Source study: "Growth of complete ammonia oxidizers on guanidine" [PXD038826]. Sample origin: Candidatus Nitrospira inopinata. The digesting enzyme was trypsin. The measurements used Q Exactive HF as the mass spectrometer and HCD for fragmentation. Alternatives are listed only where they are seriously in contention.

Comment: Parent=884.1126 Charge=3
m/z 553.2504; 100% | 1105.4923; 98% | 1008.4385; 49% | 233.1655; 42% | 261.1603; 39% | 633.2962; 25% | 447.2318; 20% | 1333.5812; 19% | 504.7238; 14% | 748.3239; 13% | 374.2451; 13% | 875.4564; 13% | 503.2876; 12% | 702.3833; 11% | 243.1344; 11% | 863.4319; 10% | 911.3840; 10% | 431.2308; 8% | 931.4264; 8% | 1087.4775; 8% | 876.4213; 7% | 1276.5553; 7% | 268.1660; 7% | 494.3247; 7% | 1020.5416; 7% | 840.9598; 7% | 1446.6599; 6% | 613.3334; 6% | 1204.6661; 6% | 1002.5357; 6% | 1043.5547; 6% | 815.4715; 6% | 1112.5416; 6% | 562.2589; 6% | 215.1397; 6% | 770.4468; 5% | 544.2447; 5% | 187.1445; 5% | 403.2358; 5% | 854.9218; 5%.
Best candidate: FILEPGLYSLALGGNPPYDADQSGR (0.99)
Formula: C120H180N30O38; Explained intensity: 84%; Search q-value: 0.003; Residues the ladder does not order: F1-I2, P5-L7, Y8-S9, L10-A11, G14-N15, Q22-R25
Marked peaks: 215.1397 [internal LE-CO], 233.1655 [a2], 243.1344 [internal LE], 261.1603 [b2], 268.1660 [internal PGL], 374.2451 [b3], 431.2308 [internal PGLY], 447.2318 [y4], 503.2876 [b4], 504.7238 [y9^2+], 544.2447 [y5-H2O], 553.2504 [y10^2+], 562.2589 [y5], 633.2962 [y6], 748.3239 [y7], 770.4468 [b7], 911.3840 [y8], 1002.5357 [b9-H2O], 1008.4385 [y9], 1020.5416 [b9], 1087.4775 [y10-H2O], 1105.4923 [y10], 1204.6661 [b11], 1276.5553 [y12], 1333.5812 [y13], 1446.6599 [y14]